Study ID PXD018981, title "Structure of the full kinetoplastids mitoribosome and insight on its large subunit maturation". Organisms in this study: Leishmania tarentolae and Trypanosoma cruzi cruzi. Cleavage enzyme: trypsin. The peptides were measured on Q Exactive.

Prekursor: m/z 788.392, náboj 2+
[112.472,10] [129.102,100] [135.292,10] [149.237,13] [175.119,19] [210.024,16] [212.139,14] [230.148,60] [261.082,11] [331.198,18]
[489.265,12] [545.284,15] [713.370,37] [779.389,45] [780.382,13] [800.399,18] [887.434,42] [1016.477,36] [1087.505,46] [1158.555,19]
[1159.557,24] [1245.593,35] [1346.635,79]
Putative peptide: TKTSAAESSPAPWSR
Confidence: confident, 99%
Other contenders: -
PTMs: none
Chemical formula: C67H106N20O24
Monoisotopic mass: 1574.7689 Da
Matched intensity: 75%
Neutral mass: 1574.769 Da
Order not fixed by the main ion series: T1-K2, P10-A11, P12-S14
Peaks accounted for: {"y1": 175.119, "b2-H2O": 212.139, "b2": 230.148, "b3": 331.198, "b5": 489.265, "y4": 545.284, "y6": 713.370, "precursor-H2O^2+": 779.389, "y7": 800.399, "y8": 887.434, "y9": 1016.477, "y10": 1087.505, "y11": 1158.555, "y11 isotope": 1159.557, "y12": 1245.593, "y13": 1346.635}